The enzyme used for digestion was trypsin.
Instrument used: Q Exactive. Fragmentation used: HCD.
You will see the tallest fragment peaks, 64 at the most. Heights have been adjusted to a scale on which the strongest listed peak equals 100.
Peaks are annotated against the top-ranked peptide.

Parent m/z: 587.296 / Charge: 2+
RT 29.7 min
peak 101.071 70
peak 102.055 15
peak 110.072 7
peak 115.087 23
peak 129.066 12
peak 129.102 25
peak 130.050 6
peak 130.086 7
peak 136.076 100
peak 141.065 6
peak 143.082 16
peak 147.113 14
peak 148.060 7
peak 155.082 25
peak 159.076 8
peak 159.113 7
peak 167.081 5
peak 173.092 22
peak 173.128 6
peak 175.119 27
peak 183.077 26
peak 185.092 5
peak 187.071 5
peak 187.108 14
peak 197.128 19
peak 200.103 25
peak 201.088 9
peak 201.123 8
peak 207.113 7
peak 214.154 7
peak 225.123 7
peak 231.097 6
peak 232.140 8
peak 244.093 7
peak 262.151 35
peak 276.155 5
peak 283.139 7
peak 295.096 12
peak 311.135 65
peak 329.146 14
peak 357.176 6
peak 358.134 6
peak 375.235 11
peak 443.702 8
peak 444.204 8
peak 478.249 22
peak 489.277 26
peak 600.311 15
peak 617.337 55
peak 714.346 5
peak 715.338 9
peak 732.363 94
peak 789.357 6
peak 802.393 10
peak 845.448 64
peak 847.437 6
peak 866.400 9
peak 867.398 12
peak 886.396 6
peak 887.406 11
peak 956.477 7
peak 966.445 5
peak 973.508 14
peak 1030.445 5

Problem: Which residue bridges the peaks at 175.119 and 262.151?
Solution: The residue mass of serine (S) is 87.032, which matches the gap of 87.032.

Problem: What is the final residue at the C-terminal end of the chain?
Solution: The residue is arginine (R).

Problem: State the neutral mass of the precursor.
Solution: 1172.577 Da, found by subtracting 1.00728 from the m/z and multiplying the difference by 2.

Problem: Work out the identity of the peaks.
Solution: 175.119 is y1, 262.151 is y2, 375.235 is y3, 489.277 is y4, 617.337 is y5, 732.363 is y6, 845.448 is y7, 973.508 is y8, 201.088 is b2, 329.146 is b3, 600.311 is y5-NH3, 714.346 is y6-H2O, 715.338 is y6-NH3, 956.477 is y8-NH3, 478.249 is y8-H2O++, 183.077 is b2-H2O, 311.135 is b3-H2O, 102.055 is a1, 173.092 is a2, 173.128 is IS-CO internal, 200.103 is AQ internal, 201.123 is IS internal, 244.093 is DQ internal, 357.176 is QLD internal, 358.134 is DQN internal, 101.071 is immonium Q

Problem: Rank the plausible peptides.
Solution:
  EAQLDQNISR	high

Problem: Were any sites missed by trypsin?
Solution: Count: 0.

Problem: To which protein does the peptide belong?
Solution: IP09819p (Dmel\CG15602, Q4QQ70), residues 196 to 205.

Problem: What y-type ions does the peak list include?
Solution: y1, y2, y3, y4, y5, y6, y7 and y8.